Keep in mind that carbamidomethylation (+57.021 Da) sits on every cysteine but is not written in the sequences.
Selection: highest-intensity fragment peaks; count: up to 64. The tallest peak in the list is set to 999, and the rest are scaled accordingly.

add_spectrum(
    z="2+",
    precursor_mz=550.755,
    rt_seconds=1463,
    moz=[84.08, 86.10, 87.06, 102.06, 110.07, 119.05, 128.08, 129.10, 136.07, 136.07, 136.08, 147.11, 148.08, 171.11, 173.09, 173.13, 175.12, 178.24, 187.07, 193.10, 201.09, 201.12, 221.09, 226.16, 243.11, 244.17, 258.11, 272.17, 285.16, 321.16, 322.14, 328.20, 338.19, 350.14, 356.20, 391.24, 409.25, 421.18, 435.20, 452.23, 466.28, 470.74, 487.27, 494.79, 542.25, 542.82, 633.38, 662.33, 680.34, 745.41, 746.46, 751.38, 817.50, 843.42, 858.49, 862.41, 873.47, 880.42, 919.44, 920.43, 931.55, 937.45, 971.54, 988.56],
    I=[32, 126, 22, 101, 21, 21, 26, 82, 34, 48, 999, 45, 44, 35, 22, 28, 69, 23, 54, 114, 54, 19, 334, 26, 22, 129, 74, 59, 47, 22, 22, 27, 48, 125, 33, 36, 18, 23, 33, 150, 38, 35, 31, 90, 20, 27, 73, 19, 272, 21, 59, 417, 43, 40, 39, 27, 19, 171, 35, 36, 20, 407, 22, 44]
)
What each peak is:
175.12	y1
338.19	y2
452.23	y3
680.34	y5
751.38	y6
880.42	y7
937.45	y8
221.09	b2
350.14	b3
421.18	b4
321.16	y2-NH3
435.20	y3-NH3
662.33	y5-H2O
862.41	y7-H2O
919.44	y8-H2O
193.10	a2
322.14	a3
542.25	parent-NH3++
173.09	EA-CO internal
187.07	GE internal
201.09	EA internal
258.11	GEA internal
87.06	N immonium
102.06	E immonium
136.08	Y immonium
920.43	y8-H2O M+1
Rank 1: YGEAEVNYR
Probability correct: 99%
Calculated mass: 1099.4934 Da | Intensity explained: 70% | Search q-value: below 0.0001 | Order taken from the database: E5-V6

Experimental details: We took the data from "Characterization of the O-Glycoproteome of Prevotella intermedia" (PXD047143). Source species: Prevotella intermedia ATCC 25611 = DSM 20706. The sample: strain: ATCC 25611. The proteins were cleaved with trypsin. Spectra from Orbitrap Fusion Lumos.